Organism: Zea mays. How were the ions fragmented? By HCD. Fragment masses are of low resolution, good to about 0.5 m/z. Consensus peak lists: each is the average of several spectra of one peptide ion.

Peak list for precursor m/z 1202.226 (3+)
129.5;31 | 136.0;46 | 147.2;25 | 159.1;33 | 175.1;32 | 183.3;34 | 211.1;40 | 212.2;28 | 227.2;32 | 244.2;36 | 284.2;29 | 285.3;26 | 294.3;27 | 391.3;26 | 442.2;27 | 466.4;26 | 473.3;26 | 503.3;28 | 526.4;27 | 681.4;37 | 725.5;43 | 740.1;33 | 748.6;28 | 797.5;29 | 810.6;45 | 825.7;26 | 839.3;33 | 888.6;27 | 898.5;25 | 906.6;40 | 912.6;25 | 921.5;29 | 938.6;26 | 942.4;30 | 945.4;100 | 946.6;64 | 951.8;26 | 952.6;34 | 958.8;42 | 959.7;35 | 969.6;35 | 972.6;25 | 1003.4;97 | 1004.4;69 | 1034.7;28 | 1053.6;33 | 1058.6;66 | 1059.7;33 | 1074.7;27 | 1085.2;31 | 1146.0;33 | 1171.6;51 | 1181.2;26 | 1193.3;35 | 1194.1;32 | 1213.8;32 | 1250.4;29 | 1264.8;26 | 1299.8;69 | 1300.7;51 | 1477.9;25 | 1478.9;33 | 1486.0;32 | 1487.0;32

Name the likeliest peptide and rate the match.
LPEGC(cam)GYEFQM(ox)QYGSIGWSVGALLGYAQGANHK (confidence 95%)

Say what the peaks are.
- 147.2: y1 +K
- 284.2: y2 +H
- 526.4: y5 +GAN
- 725.5: y7 +AQ
- 888.6: y8 +Y
- 945.4: y9 +G
- 473.3: y9 2+
- 1058.6: y10 +L
- 1171.6: y11 +L
- 1299.8: y13 +GA
- 1486.0: y15 +SV
- 921.5: y18 2+ +IGW
- 211.1: b2 +LP
- 1053.6: b9
- 912.6: y18-H2O 2+
- 183.3: a2
- 136.0: immonium Y
- 159.1: immonium W
- 946.6: y9 isotope
- 1059.7: y10 isotope
- 1300.7: y13 isotope
- 1487.0: y15 isotope

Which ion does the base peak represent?
mz=945.4; ion=y9; description=the last 9 residues (GYAQGANHK), charge 1+

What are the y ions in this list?
y1, y2, y5, y7, y8, y9, y10, y11, y13, y15 and y18.